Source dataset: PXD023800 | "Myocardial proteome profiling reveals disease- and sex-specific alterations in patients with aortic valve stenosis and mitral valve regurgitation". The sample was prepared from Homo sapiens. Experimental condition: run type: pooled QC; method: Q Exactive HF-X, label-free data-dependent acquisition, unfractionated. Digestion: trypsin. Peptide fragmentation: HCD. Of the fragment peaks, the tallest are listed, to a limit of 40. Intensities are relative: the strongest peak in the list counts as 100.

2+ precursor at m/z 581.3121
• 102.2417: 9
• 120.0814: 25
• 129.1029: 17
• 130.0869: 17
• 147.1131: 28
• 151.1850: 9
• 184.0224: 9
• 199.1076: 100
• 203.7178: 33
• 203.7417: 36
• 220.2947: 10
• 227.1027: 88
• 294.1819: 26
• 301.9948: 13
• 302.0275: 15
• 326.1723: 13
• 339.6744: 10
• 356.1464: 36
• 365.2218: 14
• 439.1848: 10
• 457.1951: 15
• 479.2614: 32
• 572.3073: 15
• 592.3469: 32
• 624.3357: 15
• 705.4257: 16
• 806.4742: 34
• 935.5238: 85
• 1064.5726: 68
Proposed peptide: PEETILNAFK [firm]
PTMs: none
Formula: C53H84N12O17
Calculated mass: 1160.6077 Da
Intensity explained: 79%
Bonds covered: 9 of 9
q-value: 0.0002
From protein: Myosin regulatory light chain 2, ventricular/cardiac muscle isoform (MYL2, P10916)
Observed mass: 1160.610 Da
Cleavage: one end was not made by the enzyme
Residues the ladder does not order: none
What each peak is:
147.1131	y1
294.1819	y2
365.2218	y3
479.2614	y4
592.3469	y5
705.4257	y6
806.4742	y7
935.5238	y8
1064.5726	y9
227.1027	b2
356.1464	b3
457.1951	b4
129.1029	y1-H2O
130.0869	y1-NH3
439.1848	b4-H2O
199.1076	a2
572.3073	precursor-H2O^2
120.0814	immonium F